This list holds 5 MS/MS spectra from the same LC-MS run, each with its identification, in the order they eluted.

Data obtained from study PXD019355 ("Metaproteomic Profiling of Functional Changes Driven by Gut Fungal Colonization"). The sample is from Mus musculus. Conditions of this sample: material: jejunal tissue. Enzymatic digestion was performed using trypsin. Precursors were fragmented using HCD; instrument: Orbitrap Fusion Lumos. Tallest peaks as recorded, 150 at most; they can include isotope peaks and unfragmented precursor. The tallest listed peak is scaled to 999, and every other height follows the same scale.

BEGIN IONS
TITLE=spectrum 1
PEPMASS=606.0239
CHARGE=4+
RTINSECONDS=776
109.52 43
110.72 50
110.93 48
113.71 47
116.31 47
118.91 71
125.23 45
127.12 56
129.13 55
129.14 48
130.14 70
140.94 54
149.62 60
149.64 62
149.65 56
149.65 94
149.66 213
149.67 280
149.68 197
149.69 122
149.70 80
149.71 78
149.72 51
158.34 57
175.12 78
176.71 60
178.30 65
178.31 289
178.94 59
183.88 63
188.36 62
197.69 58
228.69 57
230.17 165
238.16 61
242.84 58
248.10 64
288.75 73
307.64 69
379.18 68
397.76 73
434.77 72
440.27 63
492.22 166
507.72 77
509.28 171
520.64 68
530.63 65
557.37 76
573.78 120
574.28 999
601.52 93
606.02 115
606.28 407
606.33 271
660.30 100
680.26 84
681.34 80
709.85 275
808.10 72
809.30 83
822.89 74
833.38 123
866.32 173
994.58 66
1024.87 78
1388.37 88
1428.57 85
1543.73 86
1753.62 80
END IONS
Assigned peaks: 175.12 y1 +R, 680.26 y5, 809.30 y6 +E, 866.32 y7 +G, 660.30 b4, 509.28 b5^2 +K(tmt), 681.34 b8^2 +PC(cam)S, 709.85 b9^2 +G, 601.52 precursor-H2O^4, 606.02 precursor^4, 230.17 tag ion, 127.12 reporter, 129.13 reporter, 129.14 reporter, 130.14 reporter
Top candidate: (tmt)-EGEDK(tmt)PC(cam)SGHGEC(cam)QC(cam)GR, probability 99%
Precursor error: -0.3 ppm | Species: Mus musculus | Precursor neutral mass: 2420.066 Da | Stretches of unproven order: E1-D4, P6-S8, C13-G16

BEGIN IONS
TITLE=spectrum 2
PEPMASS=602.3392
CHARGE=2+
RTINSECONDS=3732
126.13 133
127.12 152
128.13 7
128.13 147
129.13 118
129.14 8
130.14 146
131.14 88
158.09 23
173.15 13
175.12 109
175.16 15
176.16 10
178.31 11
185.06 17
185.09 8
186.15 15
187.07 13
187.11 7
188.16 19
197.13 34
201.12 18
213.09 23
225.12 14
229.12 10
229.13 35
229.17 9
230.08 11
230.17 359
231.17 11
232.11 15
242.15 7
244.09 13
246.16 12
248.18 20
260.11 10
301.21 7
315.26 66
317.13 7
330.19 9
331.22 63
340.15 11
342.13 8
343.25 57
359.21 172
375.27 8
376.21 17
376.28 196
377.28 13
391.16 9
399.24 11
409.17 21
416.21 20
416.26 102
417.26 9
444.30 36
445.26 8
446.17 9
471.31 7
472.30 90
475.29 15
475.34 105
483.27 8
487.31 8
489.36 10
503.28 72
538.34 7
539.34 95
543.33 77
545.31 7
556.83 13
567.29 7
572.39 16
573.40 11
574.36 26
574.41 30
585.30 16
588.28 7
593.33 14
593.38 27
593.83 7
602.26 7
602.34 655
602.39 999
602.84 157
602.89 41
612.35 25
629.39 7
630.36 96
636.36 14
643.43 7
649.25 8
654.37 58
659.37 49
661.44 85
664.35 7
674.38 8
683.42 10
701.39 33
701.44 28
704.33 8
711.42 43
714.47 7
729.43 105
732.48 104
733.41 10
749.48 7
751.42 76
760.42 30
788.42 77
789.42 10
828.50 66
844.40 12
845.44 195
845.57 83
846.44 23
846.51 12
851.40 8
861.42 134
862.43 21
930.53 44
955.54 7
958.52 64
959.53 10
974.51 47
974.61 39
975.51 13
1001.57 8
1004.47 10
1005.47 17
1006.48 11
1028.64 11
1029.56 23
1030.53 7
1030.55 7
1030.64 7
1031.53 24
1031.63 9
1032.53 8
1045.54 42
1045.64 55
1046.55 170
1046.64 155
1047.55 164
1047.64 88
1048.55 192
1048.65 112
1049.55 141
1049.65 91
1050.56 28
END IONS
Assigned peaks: 175.12 y1 +R, 246.16 y2 +A, 416.26 y4 +GL, 545.31 y5 +E, 701.39 y7 +VG, 861.42 y8 +C(cam), 343.25 b1 +(tmt)-I, 503.28 b2 +C(cam), 659.37 b4 +VG, 788.42 b5 +E, 845.44 b6 +G, 958.52 b7 +L, 1029.56 b8 +A, 158.09 y1-NH3, 229.13 y2-NH3, 399.24 y4-NH3, 585.30 y6-NH3, 844.40 y8-NH3, 315.26 a1, 475.29 a2, 574.36 a3, 760.42 a5, 930.53 a7, 1001.57 a8, 593.33 precursor-H2O^2, 602.34 precursor^2, 242.15 internal GLA, 244.09 internal GEG, 317.13 internal C(cam)VG, 446.17 internal C(cam)VGE, 230.17 tag ion, 126.13 reporter, 127.12 reporter, 128.13 reporter, 128.13 reporter, 129.13 reporter, 129.14 reporter, 130.14 reporter, 131.14 reporter, 231.17 tag ion M+1, 417.26 y4 M+1, 593.83 precursor-H2O^2 M+1, 602.84 precursor^2 M+1, 789.42 b5 M+1, 846.44 b6 M+1, 862.43 y8 M+1, 959.53 b7 M+1
Top candidate: (tmt)-IC(cam)VGEGLAR, probability 99%
Precursor error: -0.5 ppm | Precursor neutral mass: 1202.664 Da | Stretches of unproven order: V3-G4
Looks chimeric with: (tmt)-EIASVVK(tmt)/2 at m/z 602.39, with 376.28 y1, 472.30 b2, 475.34 y2, 543.33 b3, 574.41 y3, 630.36 b4, 661.44 y4, 729.43 b5, 732.48 y5, 828.50 b6, 845.57 y6

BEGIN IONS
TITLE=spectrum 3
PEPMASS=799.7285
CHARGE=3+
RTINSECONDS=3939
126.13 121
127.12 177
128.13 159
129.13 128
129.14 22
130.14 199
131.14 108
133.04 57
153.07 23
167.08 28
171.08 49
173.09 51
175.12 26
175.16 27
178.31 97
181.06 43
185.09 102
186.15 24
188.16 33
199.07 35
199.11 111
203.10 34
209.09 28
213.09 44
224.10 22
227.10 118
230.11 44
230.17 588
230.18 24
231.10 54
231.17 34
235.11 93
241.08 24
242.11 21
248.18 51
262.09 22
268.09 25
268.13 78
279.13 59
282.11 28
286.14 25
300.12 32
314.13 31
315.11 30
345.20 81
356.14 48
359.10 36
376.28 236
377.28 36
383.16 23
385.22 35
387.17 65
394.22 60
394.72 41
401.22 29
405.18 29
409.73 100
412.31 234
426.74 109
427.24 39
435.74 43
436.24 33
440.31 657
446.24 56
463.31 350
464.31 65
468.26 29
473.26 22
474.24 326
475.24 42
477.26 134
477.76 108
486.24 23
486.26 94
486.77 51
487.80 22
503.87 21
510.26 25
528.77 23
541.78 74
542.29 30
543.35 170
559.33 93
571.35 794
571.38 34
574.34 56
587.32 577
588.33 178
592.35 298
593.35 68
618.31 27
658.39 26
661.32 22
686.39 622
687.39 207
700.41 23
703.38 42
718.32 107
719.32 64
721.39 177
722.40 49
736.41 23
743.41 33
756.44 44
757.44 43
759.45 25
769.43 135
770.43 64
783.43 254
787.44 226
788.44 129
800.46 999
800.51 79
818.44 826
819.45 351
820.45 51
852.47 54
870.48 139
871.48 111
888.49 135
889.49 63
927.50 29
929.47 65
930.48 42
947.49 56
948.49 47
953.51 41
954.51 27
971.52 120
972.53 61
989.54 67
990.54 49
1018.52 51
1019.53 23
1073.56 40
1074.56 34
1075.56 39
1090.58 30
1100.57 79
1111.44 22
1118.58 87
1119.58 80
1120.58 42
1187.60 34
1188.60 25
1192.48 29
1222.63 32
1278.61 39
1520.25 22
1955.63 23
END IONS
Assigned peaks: 376.28 y1 +K(tmt), 463.31 y2 +S, 592.35 y3 +E, 721.39 y4 +E, 818.44 y5 +P, 409.73 y5^2, 947.49 y6 +E, 1018.52 y7 +A, 345.20 b1 +(tmt)-D, 474.24 b2 +E, 587.32 b3 +I, 686.39 b4 +V, 787.44 b5 +T, 888.49 b6 +T, 989.54 b7 +T, 1118.58 b8 +E, 1278.61 b9 +C(cam), 574.34 y3-H2O, 703.38 y4-H2O, 929.47 y6-H2O, 769.43 b5-H2O, 870.48 b6-H2O, 971.52 b7-H2O, 1100.57 b8-H2O, 446.24 a2, 559.33 a3, 658.39 a4, 759.45 a5, 1090.58 a8, 173.09 internal TA, 185.09 internal TT-H2O, 199.11 internal EP-CO, 203.10 internal TT, 209.09 internal EP-H2O, 213.09 internal TE-H2O, 227.10 internal EP, 231.10 internal TE, 262.09 internal C(cam)T, 356.14 internal EPE, 133.04 Imm-C(cam), 230.17 tag ion, 126.13 reporter, 127.12 reporter, 128.13 reporter, 129.13 reporter, 129.14 reporter, 130.14 reporter, 131.14 reporter, 231.17 tag ion M+1, 377.28 y1 M+1, 464.31 y2 M+1, 475.24 b2 M+1, 588.33 b3 M+1, 593.35 y3 M+1, 687.39 b4 M+1, 722.40 y4 M+1, 770.43 b5-H2O M+1, 788.44 b5 M+1, 819.45 y5 M+1, 820.45 y5 M+2, 871.48 b6-H2O M+1, 889.49 b6 M+1, 930.48 y6-H2O M+1, 948.49 y6 M+1, 972.53 b7-H2O M+1, 990.54 b7 M+1, 1019.53 y7 M+1, 1119.58 b8 M+1, 1120.58 b8 M+2
Top candidate: (tmt)-DEIVTTTEC(cam)TAEPEESK(tmt), probability 99%
Precursor error: -1.4 ppm | Species: Mus musculus | Precursor neutral mass: 2396.164 Da | Stretches of unproven order: none

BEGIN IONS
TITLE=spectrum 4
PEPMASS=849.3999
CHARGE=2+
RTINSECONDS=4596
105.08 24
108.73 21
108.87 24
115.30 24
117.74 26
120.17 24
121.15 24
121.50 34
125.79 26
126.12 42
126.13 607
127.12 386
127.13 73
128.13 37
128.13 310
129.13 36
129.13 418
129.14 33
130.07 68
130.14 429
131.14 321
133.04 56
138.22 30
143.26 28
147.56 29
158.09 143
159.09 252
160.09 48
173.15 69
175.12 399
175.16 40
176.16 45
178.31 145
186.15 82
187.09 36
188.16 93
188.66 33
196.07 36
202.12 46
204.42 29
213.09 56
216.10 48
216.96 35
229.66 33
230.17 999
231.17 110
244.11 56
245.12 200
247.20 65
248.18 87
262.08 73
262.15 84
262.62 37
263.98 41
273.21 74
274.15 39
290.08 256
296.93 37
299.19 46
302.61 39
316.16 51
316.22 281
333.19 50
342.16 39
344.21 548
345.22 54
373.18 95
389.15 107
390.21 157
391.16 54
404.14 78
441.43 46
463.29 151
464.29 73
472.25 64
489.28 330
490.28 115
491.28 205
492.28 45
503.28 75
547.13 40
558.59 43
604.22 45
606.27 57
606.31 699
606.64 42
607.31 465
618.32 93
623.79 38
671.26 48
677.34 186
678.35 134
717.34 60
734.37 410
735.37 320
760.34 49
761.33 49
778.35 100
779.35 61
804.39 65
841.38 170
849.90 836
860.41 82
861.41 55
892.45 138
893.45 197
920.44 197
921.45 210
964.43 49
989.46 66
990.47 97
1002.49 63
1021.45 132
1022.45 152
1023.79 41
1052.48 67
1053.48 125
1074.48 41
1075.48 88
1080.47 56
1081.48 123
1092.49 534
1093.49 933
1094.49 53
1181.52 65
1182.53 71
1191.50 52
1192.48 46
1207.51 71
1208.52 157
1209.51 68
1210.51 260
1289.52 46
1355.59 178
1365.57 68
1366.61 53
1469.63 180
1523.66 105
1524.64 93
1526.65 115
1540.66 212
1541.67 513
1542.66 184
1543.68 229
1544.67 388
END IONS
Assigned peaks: 175.12 y1 +R, 262.15 y2 +S, 333.19 y3 +A, 390.21 y4 +G, 489.28 y5 +V, 618.32 y6 +E, 778.35 y7 +C(cam), 964.43 y8 +W, 1021.45 y9 +G, 1092.49 y10 +A, 1207.51 y11 +D, 344.21 b1 +(tmt)-N, 491.28 b2 +F, 606.31 b3 +D, 677.34 b4 +A, 734.37 b5 +G, 920.44 b6 +W, 1080.47 b7 +C(cam), 158.09 y1-NH3, 245.12 y2-NH3, 316.16 y3-NH3, 373.18 y4-NH3, 472.25 y5-NH3, 760.34 y7-H2O, 761.33 y7-NH3, 1074.48 y10-H2O, 717.34 b5-NH3, 1191.50 b8-H2O, 316.22 a1, 463.29 a2, 892.45 a6, 1052.48 a7, 216.10 internal GAS, 244.11 internal GW, 262.08 internal C(cam)E-CO, 290.08 internal C(cam)E, 389.15 internal C(cam)EV, 391.16 internal FDAG, 404.14 internal GWC(cam), 133.04 Imm-C(cam), 159.09 Imm-W, 230.17 tag ion, 126.12 reporter, 126.13 reporter, 127.12 reporter, 127.13 reporter, 128.13 reporter, 128.13 reporter, 129.13 reporter, 129.13 reporter, 129.14 reporter, 130.14 reporter, 131.14 reporter, 160.09 Imm-W M+1, 231.17 tag ion M+1, 345.22 b1 M+1, 464.29 a2 M+1, 490.28 y5 M+1, 492.28 b2 M+1, 607.31 b3 M+1, 678.35 b4 M+1, 735.37 b5 M+1, 779.35 y7 M+1, 921.45 b6 M+1, 1022.45 y9 M+1
Top candidate: (tmt)-NFDAGWC(cam)EVGASR, probability 99%
Precursor error: +1.3 ppm | Species: Mus musculus | Precursor neutral mass: 1696.785 Da | Stretches of unproven order: none

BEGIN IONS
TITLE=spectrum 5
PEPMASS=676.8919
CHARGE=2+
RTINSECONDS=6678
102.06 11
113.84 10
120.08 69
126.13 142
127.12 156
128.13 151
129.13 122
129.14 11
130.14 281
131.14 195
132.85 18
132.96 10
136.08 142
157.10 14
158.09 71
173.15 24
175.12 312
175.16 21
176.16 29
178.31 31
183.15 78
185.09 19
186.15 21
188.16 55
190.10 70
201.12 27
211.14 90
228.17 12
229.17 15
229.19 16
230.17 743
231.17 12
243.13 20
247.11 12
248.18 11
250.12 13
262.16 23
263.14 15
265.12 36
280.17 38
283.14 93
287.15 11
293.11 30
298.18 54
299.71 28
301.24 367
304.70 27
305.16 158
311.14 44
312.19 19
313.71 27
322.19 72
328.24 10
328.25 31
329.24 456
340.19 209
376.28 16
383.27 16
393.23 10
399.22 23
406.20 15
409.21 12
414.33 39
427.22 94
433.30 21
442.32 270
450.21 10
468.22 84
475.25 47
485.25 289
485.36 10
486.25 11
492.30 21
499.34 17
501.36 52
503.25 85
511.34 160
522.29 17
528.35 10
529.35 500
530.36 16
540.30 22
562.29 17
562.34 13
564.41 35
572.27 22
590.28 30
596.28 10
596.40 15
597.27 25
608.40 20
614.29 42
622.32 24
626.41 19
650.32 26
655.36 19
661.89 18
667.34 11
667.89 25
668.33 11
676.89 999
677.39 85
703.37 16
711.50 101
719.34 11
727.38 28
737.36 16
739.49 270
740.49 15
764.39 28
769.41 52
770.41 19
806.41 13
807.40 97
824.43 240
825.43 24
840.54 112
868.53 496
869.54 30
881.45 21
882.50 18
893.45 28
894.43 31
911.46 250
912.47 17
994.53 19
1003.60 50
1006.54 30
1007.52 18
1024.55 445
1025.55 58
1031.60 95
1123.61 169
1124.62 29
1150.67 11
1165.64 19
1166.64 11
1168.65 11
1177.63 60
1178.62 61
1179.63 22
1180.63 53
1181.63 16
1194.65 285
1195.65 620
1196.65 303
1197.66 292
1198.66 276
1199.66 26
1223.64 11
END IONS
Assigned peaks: 175.12 y1 +R, 322.19 y2 +F, 485.25 y3 +Y, 614.29 y4 +E, 727.38 y5 +L, 824.43 y6 +P, 911.46 y7 +S, 1024.55 y8 +L, 329.24 b1 +(tmt)-V, 442.32 b2 +L, 529.35 b3 +S, 626.41 b4 +P, 739.49 b5 +L, 868.53 b6 +E, 1031.60 b7 +Y, 158.09 y1-NH3, 305.16 y2-NH3, 468.22 y3-NH3, 596.28 y4-H2O, 597.27 y4-NH3, 807.40 y6-NH3, 893.45 y7-H2O, 894.43 y7-NH3, 1006.54 y8-H2O, 1007.52 y8-NH3, 511.34 b3-H2O, 608.40 b4-H2O, 301.24 a1, 414.33 a2, 501.36 a3, 711.50 a5, 840.54 a6, 1003.60 a7, 667.89 precursor-H2O^2, 676.89 precursor^2, 157.10 internal SP-CO, 183.15 internal PL-CO, 185.09 internal SP, 201.12 internal LS, 211.14 internal PL, 243.13 internal LE, 265.12 internal EY-CO, 280.17 internal LSP-H2O, 283.14 internal YF-CO, 293.11 internal EY, 298.18 internal LSP, 311.14 internal YF, 340.19 internal PLE, 406.20 internal LEY, 427.22 internal SPLE, 503.25 internal PLEY, 650.32 internal PLEYF, 102.06 Imm-E, 120.08 Imm-F, 136.08 Imm-Y, 230.17 tag ion, 126.13 reporter, 127.12 reporter, 128.13 reporter, 129.13 reporter, 129.14 reporter, 130.14 reporter, 131.14 reporter, 231.17 tag ion M+1, 486.25 y3 M+1, 530.36 b3 M+1, 677.39 precursor^2 M+1, 740.49 b5 M+1, 825.43 y6 M+1, 869.54 b6 M+1, 912.47 y7 M+1, 1025.55 y8 M+1
Top candidate: (tmt)-VLSPLEYFR, probability 99%
Precursor error: -0.8 ppm | Species: Mus musculus | Precursor neutral mass: 1351.769 Da | Stretches of unproven order: none